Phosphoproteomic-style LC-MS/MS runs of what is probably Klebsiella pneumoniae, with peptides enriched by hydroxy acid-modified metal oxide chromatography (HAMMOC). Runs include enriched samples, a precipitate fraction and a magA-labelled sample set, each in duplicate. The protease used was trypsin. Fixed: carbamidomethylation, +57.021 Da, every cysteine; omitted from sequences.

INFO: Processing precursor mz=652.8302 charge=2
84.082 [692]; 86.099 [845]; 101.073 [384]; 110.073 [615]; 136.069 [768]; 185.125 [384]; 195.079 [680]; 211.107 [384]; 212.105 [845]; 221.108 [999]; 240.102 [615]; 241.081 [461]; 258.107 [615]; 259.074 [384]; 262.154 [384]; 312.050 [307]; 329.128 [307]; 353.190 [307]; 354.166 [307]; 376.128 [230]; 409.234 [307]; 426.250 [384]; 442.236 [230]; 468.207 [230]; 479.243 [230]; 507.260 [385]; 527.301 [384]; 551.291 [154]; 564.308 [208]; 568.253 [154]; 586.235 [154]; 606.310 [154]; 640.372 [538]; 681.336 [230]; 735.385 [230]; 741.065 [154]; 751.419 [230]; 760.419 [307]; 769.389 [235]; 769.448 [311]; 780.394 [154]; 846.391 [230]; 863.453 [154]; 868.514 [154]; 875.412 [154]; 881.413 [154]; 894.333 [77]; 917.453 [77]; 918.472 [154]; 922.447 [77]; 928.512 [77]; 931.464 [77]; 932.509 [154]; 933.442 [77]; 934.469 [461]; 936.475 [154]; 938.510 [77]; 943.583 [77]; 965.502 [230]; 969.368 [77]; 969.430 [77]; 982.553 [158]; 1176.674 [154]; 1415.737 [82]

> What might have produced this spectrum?
- QELAQEVSCLK | 0.99

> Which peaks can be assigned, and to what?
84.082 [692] immonium K-NH3; 86.099 [845] immonium L/I; 101.073 [384] a1; 110.073 [615] ?; 136.069 [768] ?; 185.125 [384] ?; 195.079 [680] ?; 211.107 [384] ?; 212.105 [845] ?; 221.108 [999] ?; 240.102 [615] b2-H2O; 241.081 [461] b2-NH3; 258.107 [615] b2; 259.074 [384] ?; 262.154 [384] ?; 312.050 [307] ?; 329.128 [307] ?; 353.190 [307] b3-H2O; 354.166 [307] b3-NH3; 376.128 [230] ?; 409.234 [307] ?; 426.250 [384] ?; 442.236 [230] b4; 468.207 [230] ?; 479.243 [230] ?; 507.260 [385] y4; 527.301 [384] ?; 551.291 [154] ?; 564.308 [208] ?; 568.253 [154] ?; 586.235 [154] ?; 606.310 [154] y5; 640.372 [538] ?; 681.336 [230] b6-H2O; 735.385 [230] y6; 741.065 [154] ?; 751.419 [230] ?; 760.419 [307] ?; 769.389 [235] ?; 769.448 [311] ?; 780.394 [154] b7-H2O; 846.391 [230] y7-NH3; 863.453 [154] y7; 868.514 [154] ?; 875.412 [154] ?; 881.413 [154] ?; 894.333 [77] ?; 917.453 [77] y8-NH3; 918.472 [154] ?; 922.447 [77] ?; 928.512 [77] ?; 931.464 [77] ?; 932.509 [154] ?; 933.442 [77] ?; 934.469 [461] y8; 936.475 [154] ?; 938.510 [77] ?; 943.583 [77] ?; 965.502 [230] ?; 969.368 [77] ?; 969.430 [77] ?; 982.553 [158] ?; 1176.674 [154] ?; 1415.737 [82] ?

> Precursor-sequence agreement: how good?
The calculated m/z comes out at 652.8294, for an error of +1.3 ppm.